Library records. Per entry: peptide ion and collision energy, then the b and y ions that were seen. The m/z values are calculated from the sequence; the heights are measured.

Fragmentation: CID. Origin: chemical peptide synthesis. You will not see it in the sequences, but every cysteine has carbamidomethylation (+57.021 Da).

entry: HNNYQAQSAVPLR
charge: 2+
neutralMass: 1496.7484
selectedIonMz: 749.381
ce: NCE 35
peakList:
  252.109: 18  # b2
  288.203: 2  # y2
  364.659: 4  # b6²⁺
  366.152: 7  # b3
  385.256: 100  # y3
  385.730: 16  # y7²⁺
  421.248: 5  # y8²⁺
  428.688: 5  # b7²⁺
  472.204: 6  # b8²⁺
  484.324: 22  # y4
  485.277: 11  # y9²⁺
  529.215: 25  # b4
  555.361: 13  # y5
  557.257: 7  # b10²⁺
  566.809: 5  # y10²⁺
  605.784: 7  # b11²⁺
  623.831: 5  # y11²⁺
  642.393: 48  # y6
  657.274: 29  # b5
  680.852: 11  # y12²⁺
  728.311: 24  # b6
  770.452: 26  # y7
  841.489: 49  # y8
  856.370: 13  # b7
  943.402: 5  # b8
  969.548: 46  # y9
  1014.439: 17  # b9
  1113.507: 95  # b10
  1132.611: 29  # y10
  1210.560: 2  # b11
  1246.654: 67  # y11
  1323.644: 10  # b12
  1360.697: 22  # y12

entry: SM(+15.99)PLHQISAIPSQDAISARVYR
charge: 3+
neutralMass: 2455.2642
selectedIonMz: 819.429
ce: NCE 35
peakList:
  445.212: 5  # b4
  468.275: 18  # y8²⁺
  582.270: 9  # b5
  589.817: 7  # y10²⁺
  633.333: 2  # y11²⁺
  664.389: 7  # y5
  681.860: 41  # y12²⁺
  703.858: 2  # b13²⁺
  710.329: 14  # b6
  738.402: 18  # y13²⁺
  751.421: 5  # y6
  761.372: 7  # b14²⁺
  773.920: 23  # y14²⁺
  796.891: 7  # b15²⁺
  864.505: 2  # y7
  873.979: 80  # y16²⁺
  935.542: 14  # y8
  938.008: 82  # y17²⁺
  981.482: 5  # b9
  1006.537: 100  # y18²⁺
  1063.079: 9  # y19²⁺
  1094.566: 9  # b10
  1111.606: 84  # y20²⁺
  1141.583: 5  # b21²⁺
  1521.737: 2  # b14

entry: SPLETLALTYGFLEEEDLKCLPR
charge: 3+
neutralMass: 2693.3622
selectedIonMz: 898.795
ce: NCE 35
peakList:
  298.176: 3  # b3
  385.256: 3  # y3
  393.736: 1  # y6²⁺
  427.219: 7  # b4
  528.266: 6  # b5
  545.286: 5  # y4
  580.292: 2  # y9²⁺
  641.350: 9  # b6
  644.814: 1  # y10²⁺
  673.381: 3  # y5
  701.356: 3  # y11²⁺
  712.388: 9  # b7
  774.890: 8  # y12²⁺
  786.465: 8  # y6
  803.401: 27  # y13²⁺
  825.472: 11  # b8
  884.932: 16  # y14²⁺
  926.519: 3  # b9
  935.456: 61  # y15²⁺
  991.998: 64  # y16²⁺
  1027.517: 100  # y17²⁺
  1030.535: 3  # y8
  1075.549: 4  # b19²⁺
  1084.059: 38  # y18²⁺
  1089.583: 5  # b10
  1134.583: 61  # y19²⁺
  1146.604: 4  # b11
  1155.564: 2  # b20²⁺
  1159.578: 2  # y9
  1199.104: 36  # y20²⁺
  1212.106: 2  # b21²⁺
  1255.646: 20  # y21²⁺
  1260.633: 2  # b22²⁺
  1288.620: 1  # y10
  1535.799: 1  # b14

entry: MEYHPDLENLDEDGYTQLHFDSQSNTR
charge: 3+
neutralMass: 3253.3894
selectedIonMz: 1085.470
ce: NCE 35
peakList:
  477.242: 3  # y4
  546.247: 6  # y9²⁺
  561.213: 10  # b4
  602.789: 3  # y10²⁺
  605.300: 2  # y5
  658.265: 2  # b5
  666.818: 2  # y11²⁺
  692.332: 24  # y6
  717.342: 5  # y12²⁺
  773.292: 3  # b6
  798.874: 3  # y13²⁺
  807.359: 14  # y7
  827.384: 27  # y14²⁺
  829.836: 1  # b14²⁺
  884.898: 2  # y15²⁺
  886.376: 5  # b7
  911.367: 1  # b15²⁺
  949.419: 16  # y16²⁺
  954.428: 23  # y8
  961.891: 2  # b16²⁺
  1006.933: 7  # y17²⁺
  1015.419: 5  # b8
  1025.920: 2  # b17²⁺
  1063.475: 6  # y18²⁺
  1091.486: 12  # y9
  1120.496: 10  # y19²⁺
  1129.462: 3  # b9
  1150.992: 10  # b19²⁺
  1185.017: 2  # y20²⁺
  1204.571: 8  # y10
  1224.526: 6  # b20²⁺
  1241.559: 14  # y21²⁺
  1242.546: 11  # b10
  1282.040: 15  # b21²⁺
  1299.073: 7  # y22²⁺
  1325.556: 3  # b22²⁺
  1332.629: 5  # y11
  1347.599: 100  # y23²⁺
  1357.573: 10  # b11
  1389.585: 2  # b23²⁺
  1416.129: 2  # y24²⁺
  1433.677: 5  # y12
  1486.615: 2  # b12
  1540.646: 2  # b26²⁺
  1601.642: 10  # b13
  1653.762: 5  # y14
  1821.727: 2  # b15
  1897.831: 2  # y16

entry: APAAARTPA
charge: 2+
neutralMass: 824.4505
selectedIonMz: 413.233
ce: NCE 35
peakList:
  169.097: 19  # b2
  187.108: 7  # y2
  240.134: 16  # b3
  288.155: 4  # y3
  293.669: 3  # y6²⁺
  311.171: 21  # b4
  320.182: 1  # b7²⁺
  329.188: 15  # y7²⁺
  368.709: 12  # b8²⁺
  377.714: 100  # y8²⁺
  382.208: 11  # b5
  444.257: 11  # y4
  515.294: 39  # y5
  538.310: 4  # b6
  586.331: 27  # y6
  639.357: 13  # b7
  657.368: 49  # y7
  754.421: 2  # y8